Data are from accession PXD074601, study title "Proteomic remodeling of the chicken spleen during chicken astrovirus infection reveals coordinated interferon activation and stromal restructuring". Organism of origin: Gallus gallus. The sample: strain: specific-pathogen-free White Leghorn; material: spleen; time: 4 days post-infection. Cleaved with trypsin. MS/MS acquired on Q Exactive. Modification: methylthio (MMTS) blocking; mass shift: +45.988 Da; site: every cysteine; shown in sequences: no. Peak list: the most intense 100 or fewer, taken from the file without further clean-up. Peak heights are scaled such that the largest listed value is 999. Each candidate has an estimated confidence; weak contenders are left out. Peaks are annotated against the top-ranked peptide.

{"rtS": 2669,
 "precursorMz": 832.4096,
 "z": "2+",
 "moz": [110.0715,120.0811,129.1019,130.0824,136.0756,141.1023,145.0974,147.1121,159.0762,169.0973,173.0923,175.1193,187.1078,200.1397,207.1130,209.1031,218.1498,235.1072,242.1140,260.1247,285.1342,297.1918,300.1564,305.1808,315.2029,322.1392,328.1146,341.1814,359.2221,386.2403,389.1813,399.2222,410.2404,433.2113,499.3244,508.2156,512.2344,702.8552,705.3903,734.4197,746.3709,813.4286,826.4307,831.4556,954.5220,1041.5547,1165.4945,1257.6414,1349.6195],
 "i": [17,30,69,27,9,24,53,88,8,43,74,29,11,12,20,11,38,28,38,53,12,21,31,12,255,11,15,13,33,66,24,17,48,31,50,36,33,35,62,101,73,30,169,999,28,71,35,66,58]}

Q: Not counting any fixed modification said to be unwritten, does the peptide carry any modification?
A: Modifications to report: none.

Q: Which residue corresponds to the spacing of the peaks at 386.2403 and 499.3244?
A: The gap is 113.0841, which matches leucine or isoleucine (L/I), residue mass 113.0841.

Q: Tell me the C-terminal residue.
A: Residue: lysine (K).

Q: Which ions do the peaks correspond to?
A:
- y1, 147.1121
- y2, 218.1498
- y3, 315.2029
- y4, 386.2403
- y5, 499.3244
- y8, 826.4307
- y9, 954.5220
- y10, 1041.5547
- y12, 1257.6414
- y13(2+), 702.8552
- y14(2+), 746.3709
- b2, 173.0923
- b3, 260.1247
- b11, 1165.4945
- b13, 1349.6195
- y1-18, 129.1019
- y2-18, 200.1397
- y3-18, 297.1918
- b3-18, 242.1140
- b4-18, 389.1813
- a2, 145.0974
- internal AP-28, 141.1023
- internal AS, 159.0762
- internal AP, 169.0973
- internal SF-28, 207.1130
- internal SF, 235.1072
- internal DIA, 300.1564
- internal SFS, 322.1392
- internal PDD, 328.1146
- internal KPD, 341.1814
- internal PDDIA, 512.2344
- immonium F, 120.0811

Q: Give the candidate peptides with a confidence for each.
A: TASFSESKPDDIAPAK
Assignment confidence: near certain

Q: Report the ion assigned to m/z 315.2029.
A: The ion y3 accounts for m/z 315.2029: the last 3 residues (PAK), charge 1+.

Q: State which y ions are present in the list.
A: y1, y2, y3, y4, y5, y8, y9, y10, y12, y13 and y14.

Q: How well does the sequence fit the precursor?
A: Theoretical m/z 832.4123; mass error -3.3 ppm.